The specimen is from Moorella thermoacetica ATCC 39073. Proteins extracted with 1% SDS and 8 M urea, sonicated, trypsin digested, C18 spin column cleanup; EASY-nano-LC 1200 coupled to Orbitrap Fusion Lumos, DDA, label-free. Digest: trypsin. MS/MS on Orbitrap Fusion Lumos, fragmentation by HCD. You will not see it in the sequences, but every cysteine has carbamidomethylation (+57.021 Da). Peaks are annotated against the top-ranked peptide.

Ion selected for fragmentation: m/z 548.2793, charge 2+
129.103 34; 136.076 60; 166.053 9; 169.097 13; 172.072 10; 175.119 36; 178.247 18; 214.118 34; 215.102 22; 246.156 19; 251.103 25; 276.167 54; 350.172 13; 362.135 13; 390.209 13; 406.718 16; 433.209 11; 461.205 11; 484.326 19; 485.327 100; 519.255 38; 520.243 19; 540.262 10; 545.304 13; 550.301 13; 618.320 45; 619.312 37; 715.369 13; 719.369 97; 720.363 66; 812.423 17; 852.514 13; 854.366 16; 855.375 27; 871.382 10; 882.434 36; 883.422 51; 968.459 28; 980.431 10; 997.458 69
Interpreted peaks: 136.076 = Y immonium; 175.119 = y1; 214.118 = b2; 276.167 = y2; 390.209 = y3; 433.209 = y7-NH3++; 461.205 = b4-NH3; 519.255 = y4; 618.320 = y5; 719.369 = y6; 882.434 = y7
Proposed peptides:
1. VNYTVENTR, probability 0.90
Matched intensity: 37%
Cleavages seen: 7 of 8
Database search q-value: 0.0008
Precursor neutral mass: 1094.544 Da